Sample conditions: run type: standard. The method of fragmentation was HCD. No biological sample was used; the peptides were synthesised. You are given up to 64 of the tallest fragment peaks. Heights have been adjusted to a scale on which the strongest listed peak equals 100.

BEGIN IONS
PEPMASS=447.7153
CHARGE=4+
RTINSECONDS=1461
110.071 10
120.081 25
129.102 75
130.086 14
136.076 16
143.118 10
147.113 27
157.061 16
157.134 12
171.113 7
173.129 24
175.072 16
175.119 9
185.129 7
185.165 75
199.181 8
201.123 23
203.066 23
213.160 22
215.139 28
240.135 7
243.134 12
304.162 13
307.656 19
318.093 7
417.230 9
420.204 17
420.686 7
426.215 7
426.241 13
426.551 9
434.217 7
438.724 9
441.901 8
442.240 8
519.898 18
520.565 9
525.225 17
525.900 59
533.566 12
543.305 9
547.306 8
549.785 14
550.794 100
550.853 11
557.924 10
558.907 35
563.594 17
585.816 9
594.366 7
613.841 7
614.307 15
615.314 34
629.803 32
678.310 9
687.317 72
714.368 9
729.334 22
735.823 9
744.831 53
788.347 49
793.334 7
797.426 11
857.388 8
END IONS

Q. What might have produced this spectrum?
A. VLSDDC(+57.02)KIQDGSWHK
Estimated probability: 99%

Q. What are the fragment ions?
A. Imm-H = 110.071; y1-H2O = 129.102; y1-NH3 = 130.086; y1 = 147.113; int(LS-CO) = 173.129; int(SD-CO) = 175.072; a2 = 185.165; int(LS) = 201.123; int(SD) = 203.066; b2 = 213.160; y5(2+) = 307.656; int(SDD) = 318.093; y10(3+) = 420.204; y7-NH3(2+) = 420.686; y13(3+) = 525.900; y9(2+) = 549.785; y14(3+) = 563.594; y5 = 614.307; y10(2+) = 629.803; y11-H2O(2+) = 678.310; y11(2+) = 687.317; y6 = 729.334; y12-H2O(2+) = 735.823; y12(2+) = 744.831; y13(2+) = 788.347; y7 = 857.388

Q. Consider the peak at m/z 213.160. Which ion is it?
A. The annotation at m/z 213.160 is b2, which stands for the first 2 residues (VL), charge 1+.

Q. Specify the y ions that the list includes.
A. y1, y5, y6, y7, y9, y10, y11, y12, y13 and y14.

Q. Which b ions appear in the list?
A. b2.